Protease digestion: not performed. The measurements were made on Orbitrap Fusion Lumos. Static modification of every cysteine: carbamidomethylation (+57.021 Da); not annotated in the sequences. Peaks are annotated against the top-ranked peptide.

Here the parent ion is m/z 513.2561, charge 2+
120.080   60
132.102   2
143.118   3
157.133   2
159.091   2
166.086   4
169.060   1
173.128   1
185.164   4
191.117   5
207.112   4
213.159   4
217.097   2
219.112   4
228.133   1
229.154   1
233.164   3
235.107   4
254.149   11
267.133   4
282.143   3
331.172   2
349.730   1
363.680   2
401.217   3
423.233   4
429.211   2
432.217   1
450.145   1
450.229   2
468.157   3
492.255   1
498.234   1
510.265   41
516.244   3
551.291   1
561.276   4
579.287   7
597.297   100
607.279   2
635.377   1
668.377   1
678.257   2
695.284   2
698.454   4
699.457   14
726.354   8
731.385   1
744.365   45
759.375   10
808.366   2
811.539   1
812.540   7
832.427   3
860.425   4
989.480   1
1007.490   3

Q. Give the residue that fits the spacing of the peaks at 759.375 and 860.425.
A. gap=101.050; residue=threonine (T); residue mass=101.048

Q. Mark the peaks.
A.
y5: 597.297
F immonium: 120.080
y6: 744.365
y4: 510.265
a3: 254.149
b7: 759.375
y6-H2O: 726.354
y5-H2O: 579.287
y3: 423.233
b8: 860.425
int. FS-CO: 207.112
int. FS: 235.107
y1: 166.086
y2: 267.133
b3: 282.143
a4: 401.217
a8: 832.427
b5: 516.244
int. FS-H2O: 217.097
y6-H2O^2+: 363.680
b4: 429.211
int. SSR: 331.172
y4-H2O: 492.255
b5-H2O: 498.234
a7: 731.385
b2: 169.060
int. SSRT: 432.217

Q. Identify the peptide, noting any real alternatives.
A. [Gln->pyro-Glu]-QGIFSSRTF
Conf.: 99%